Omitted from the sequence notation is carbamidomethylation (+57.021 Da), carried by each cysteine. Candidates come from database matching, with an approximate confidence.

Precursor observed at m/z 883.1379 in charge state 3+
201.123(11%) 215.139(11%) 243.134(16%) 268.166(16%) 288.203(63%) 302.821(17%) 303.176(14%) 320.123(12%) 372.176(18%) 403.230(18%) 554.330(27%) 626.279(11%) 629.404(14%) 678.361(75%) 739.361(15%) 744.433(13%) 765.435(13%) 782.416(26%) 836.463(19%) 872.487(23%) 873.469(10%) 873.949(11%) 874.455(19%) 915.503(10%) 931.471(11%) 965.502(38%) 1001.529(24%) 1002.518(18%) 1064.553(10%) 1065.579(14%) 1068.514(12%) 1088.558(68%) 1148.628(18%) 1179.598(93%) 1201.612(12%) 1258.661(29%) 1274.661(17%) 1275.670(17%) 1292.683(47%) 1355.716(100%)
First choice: [+42.0106]-KGVNLPNAEVDLPGLSEQDLLDLR, probability 50%; alternatively something unlisted, probability 50%
Measured neutral mass: 2646.392 Da
Peak assignments: 1355.716 = y_12 | 1179.598 = b_11 | 678.361 = y_12^2 | 1088.558 = y_9 | 288.203 = y_2 | 1292.683 = b_12 | 965.502 = b_9 | 1258.661 = y_11 | 554.330 = b_5 | 1001.529 = y_8 | 872.487 = y_7 | 836.463 = b_8 | 403.230 = y_3 | 1275.670 = b_12-17 | 1274.661 = b_12-18 | 268.166 = internal LPG | 629.404 = y_5 | 744.433 = y_6 | 201.123 = internal LS | 626.279 = internal PNAEVD

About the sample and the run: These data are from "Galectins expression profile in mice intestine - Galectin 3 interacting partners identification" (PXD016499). Sample source (organism): Mus musculus. Sample details: strain: C57BL/6; material: jejunum enterocytes. Enzyme: trypsin. The technique used to fragment the peptides was HCD.